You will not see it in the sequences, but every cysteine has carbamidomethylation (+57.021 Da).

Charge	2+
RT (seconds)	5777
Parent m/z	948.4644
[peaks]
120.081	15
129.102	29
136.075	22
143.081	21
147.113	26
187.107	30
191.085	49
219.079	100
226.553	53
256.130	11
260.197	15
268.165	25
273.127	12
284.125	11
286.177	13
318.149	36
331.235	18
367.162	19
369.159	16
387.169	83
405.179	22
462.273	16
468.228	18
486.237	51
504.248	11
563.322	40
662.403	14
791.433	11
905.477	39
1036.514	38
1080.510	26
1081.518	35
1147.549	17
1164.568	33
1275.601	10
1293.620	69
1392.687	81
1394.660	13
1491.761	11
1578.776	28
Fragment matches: y1+ +K 147.11 | y2+ +I 260.20 | y3+ +A 331.24 | y4+ +M 462.27 | y5+ +T 563.32 | y7+ +EV 791.43 | y8+ +N 905.48 | y9+ +M 1036.51 | y10+ +Q 1164.57 | y11+ +E 1293.62 | y12+ +V 1392.69 | y13+ +V 1491.76 | y14+ +S 1578.78 | b2+ +SM 219.08 | b3+ +V 318.15 | b4+ +S 405.18 | b5+ +V 504.25 | y1-H2O+ 129.10 | y10-NH3+ 1147.55 | y11-H2O+ 1275.60 | b4-H2O+ 387.17 | b5-H2O+ 486.24 | a2+ 191.09 | int(VS) 187.11 | int(VSV-H2O) 268.17 | int(VSV) 286.18
Top hit: SMVSVVEQMNEVTMAIK (99%)
Modifications: none
Chemical formula: C79H138N20O27S3
Error: -3.2 ppm
Share of listed intensity explained: 76%
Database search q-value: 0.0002
From protein: Methyl-accepting chemotaxis protein (Ferpe_0218, H9UA26)
Location: 613-629
Organism: Fervidobacterium pennivorans
Observed mass: 1894.914 Da

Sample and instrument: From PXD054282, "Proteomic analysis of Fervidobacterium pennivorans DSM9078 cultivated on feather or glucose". Sample organism: Fervidobacterium pennivorans DSM 9078. Recorded for this sample: strain: DSM 9078; genome: CP003260. The digest was prepared with trypsin. Tandem mass spectra were obtained on Orbitrap Exploris 480.